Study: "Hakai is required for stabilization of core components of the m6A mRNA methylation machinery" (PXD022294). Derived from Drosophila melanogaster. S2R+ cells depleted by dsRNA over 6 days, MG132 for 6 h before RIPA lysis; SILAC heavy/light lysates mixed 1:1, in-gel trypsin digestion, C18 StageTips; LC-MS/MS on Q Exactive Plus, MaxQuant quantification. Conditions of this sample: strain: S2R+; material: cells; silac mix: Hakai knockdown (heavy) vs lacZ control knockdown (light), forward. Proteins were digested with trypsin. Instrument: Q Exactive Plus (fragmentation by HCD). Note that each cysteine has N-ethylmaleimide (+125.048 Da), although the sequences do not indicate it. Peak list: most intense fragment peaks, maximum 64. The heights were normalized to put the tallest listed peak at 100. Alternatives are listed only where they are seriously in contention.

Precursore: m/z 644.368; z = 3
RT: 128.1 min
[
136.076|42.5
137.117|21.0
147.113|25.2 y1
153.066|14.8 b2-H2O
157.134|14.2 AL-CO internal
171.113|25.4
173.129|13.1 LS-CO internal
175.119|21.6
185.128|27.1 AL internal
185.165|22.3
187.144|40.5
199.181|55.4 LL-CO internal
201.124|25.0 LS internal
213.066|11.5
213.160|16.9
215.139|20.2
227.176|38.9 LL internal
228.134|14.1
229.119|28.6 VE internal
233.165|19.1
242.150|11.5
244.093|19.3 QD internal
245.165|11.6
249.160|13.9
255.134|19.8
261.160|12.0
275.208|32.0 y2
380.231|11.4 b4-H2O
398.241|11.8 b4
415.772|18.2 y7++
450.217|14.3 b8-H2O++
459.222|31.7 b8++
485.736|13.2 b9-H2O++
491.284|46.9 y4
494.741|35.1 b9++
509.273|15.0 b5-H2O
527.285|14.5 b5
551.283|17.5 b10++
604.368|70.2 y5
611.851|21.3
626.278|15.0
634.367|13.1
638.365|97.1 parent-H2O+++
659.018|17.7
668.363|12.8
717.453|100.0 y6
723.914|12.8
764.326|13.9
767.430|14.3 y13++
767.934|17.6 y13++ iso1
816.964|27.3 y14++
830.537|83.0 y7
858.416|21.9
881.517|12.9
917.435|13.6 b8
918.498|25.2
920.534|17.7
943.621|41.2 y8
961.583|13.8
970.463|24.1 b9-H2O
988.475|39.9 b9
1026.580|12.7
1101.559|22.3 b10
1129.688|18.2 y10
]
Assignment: [Acetyl]-GAKVEFQDALLLLSEKK
Certainty: 80%
Precursor neutral mass: 1930.082 Da